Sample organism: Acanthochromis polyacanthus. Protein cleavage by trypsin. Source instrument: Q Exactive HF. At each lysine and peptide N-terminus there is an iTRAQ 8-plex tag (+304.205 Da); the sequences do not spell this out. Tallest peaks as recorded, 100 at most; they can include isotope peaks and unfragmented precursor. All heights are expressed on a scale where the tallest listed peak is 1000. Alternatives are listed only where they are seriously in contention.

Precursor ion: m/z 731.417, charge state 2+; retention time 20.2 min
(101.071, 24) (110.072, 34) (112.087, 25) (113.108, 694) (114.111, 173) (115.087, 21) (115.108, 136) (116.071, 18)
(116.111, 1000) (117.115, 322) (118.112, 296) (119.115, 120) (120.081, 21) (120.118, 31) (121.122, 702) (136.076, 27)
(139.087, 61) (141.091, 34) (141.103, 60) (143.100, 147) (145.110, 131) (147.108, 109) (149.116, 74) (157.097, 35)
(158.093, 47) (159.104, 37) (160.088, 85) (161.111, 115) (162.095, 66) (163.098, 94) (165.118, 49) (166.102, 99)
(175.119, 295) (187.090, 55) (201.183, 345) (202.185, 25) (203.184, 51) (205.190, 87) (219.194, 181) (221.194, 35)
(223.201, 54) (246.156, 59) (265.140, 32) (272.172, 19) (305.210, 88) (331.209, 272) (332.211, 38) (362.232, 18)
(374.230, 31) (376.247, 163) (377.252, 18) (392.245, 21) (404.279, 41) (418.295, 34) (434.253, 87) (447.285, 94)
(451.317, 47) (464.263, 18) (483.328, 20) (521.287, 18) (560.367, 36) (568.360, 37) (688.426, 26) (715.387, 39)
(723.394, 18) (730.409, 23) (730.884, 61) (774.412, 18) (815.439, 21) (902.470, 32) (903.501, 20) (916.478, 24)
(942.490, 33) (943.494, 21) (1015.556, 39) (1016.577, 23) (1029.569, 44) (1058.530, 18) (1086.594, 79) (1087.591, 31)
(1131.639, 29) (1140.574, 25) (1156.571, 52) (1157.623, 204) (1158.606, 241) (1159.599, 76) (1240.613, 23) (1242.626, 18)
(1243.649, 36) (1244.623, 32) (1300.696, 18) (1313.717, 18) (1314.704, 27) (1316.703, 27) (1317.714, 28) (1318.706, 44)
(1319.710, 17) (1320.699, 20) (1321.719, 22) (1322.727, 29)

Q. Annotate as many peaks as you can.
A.
mz,ion
116.11,reporter
121.12,reporter
113.11,reporter
117.12,reporter
118.11,reporter
175.12,y1
331.21,y3
114.11,reporter
376.25,b1
115.11,reporter
119.12,reporter
447.29,b2
1086.59,y10
158.09,y1-NH3
1015.56,y9
332.21,y3 M+1
560.37,b3
902.47,y8
120.12,reporter
1087.59,y10 M+1
1131.64,b8
688.43,b4
112.09,imm(R-NH3)
101.07,imm(Q)
377.25,b1 M+1
774.41,y7

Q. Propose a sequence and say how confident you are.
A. AAIQSQLDGVR (secure, 99%)

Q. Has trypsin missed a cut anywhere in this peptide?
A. Count: 0.

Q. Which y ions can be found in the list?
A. y1, y3, y7, y8, y9 and y10.